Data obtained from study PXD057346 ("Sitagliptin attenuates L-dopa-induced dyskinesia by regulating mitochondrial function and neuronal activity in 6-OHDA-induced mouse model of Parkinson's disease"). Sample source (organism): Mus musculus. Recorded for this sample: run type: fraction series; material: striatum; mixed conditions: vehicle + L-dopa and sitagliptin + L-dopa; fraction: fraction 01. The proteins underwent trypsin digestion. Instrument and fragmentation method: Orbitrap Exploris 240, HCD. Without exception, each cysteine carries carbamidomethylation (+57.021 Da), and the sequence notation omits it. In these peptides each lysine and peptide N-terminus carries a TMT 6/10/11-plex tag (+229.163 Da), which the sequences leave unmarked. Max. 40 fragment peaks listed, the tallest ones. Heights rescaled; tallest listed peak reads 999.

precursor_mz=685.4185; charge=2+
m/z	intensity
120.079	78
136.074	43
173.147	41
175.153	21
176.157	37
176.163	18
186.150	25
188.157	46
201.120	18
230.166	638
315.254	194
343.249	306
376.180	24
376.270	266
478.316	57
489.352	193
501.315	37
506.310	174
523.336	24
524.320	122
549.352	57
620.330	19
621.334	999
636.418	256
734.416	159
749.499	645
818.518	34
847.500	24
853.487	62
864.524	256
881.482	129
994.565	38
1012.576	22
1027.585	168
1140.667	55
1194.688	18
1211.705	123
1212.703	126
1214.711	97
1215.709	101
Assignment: LYN(deam)LFLK [confident]
PTMs: deamidation on N3
Formula: C62[13C]8H110N10[15N]2O15
Theoretical neutral mass: 1368.8423 Da
Protein match: Succinate--CoA ligase [ADP-forming] subunit beta, mitochondrial (Sucla2, Q9Z2I9)
Organism: Mus musculus
Measured neutral mass: 1368.822 Da
Stretches of unproven order: none
Peak assignments: 120.079 F immonium; 136.074 Y immonium; 230.166 whole tag; 315.254 a1; 343.249 b1; 376.180 int N(deam)LF; 376.270 y1; 478.316 a2; 489.352 y2; 506.310 b2; 621.334 b3; 636.418 y3; 734.416 b4; 749.499 y4; 847.500 y5-17; 853.487 a5; 864.524 y5; 881.482 b5; 994.565 b6; 1027.585 y6